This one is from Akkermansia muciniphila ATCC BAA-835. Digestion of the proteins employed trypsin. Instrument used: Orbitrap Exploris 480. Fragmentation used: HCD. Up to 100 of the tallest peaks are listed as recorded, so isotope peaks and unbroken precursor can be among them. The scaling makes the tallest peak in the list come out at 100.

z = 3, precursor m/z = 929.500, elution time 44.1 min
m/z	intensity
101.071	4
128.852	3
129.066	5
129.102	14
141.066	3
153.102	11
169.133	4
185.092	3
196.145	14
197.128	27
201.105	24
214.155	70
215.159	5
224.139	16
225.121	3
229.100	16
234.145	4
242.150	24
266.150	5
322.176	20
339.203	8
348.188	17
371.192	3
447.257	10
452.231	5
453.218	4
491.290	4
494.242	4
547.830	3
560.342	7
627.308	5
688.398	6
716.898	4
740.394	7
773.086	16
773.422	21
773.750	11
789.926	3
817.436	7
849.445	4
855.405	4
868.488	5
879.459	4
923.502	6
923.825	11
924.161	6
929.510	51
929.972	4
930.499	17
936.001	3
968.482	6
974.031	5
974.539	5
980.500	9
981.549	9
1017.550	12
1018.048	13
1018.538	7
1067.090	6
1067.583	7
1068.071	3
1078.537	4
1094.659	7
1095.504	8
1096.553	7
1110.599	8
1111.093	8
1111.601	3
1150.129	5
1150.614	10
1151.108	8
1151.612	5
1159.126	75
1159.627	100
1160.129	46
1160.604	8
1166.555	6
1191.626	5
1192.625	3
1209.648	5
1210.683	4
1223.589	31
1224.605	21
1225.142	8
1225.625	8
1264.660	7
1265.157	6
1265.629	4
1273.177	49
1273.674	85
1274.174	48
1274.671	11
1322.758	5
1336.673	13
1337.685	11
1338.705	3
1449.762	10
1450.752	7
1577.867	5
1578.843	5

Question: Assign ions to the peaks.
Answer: y2+ (234.145); y3+ (348.188); y4+ (447.257); y5+ (560.342); y6+ (688.398); y7+ (817.436); y8+ (980.500); y10+ (1166.555); y11+ (1223.589); y12+ (1336.673); y13+ (1449.762); y14+ (1577.867); y18++ (974.031); y19++ (1017.550); y20++ (1067.090); y21++ (1110.599); y22++ (1159.126); y24++ (1273.177); b2+ (242.150); b3+ (339.203); b10+ (968.482); b11+ (1096.553); b12+ (1209.648); y1-H2O+ (129.102); y22-H2O++ (1150.129); y22-NH3++ (1150.614); y24-NH3++ (1264.660); b2-H2O+ (224.139); b2-NH3+ (225.121); b3-NH3+ (322.176); b4-H2O+ (452.231); b4-NH3+ (453.218); b11-H2O+ (1078.537); b12-H2O+ (1191.626); b14-H2O++ (716.898); a1+ (101.071); a2+ (214.155); prec-H2O+++ (923.502); prec-NH3+++ (923.825); int. GA (129.066); int. PS (185.092); int. PM-CO (201.105); int. PM (229.100); int. EQL (371.192); a2+ isotope (215.159); prec-NH3+++ isotope (924.161); y18++ isotope (974.539); y19++ isotope (1018.048); y20++ isotope (1067.583); y21++ isotope (1111.093); y21++ 2nd isotope (1111.601); y22-NH3++ isotope (1151.108); y22-NH3++ 2nd isotope (1151.612); y22++ isotope (1159.627); y22++ 2nd isotope (1160.129); b12-H2O+ isotope (1192.625); y24-NH3++ isotope (1265.157); y24++ isotope (1273.674); y24++ 2nd isotope (1274.174); y24++ 3rd isotope (1274.671); y12+ isotope (1337.685)

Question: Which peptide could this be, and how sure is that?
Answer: QLPMPSVSGAQIKLLGADYEQLVNSK
Estimated probability: 99%

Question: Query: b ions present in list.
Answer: b2, b3, b10, b11 and b12.

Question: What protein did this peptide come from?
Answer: Beta-hexosaminidase Amuc_2136 (Amuc_2136, B2UPR7), residues 40 to 65.

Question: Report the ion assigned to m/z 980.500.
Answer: That's y8+ at m/z 980.500, in other words the last 8 residues (YEQLVNSK), charge 1+.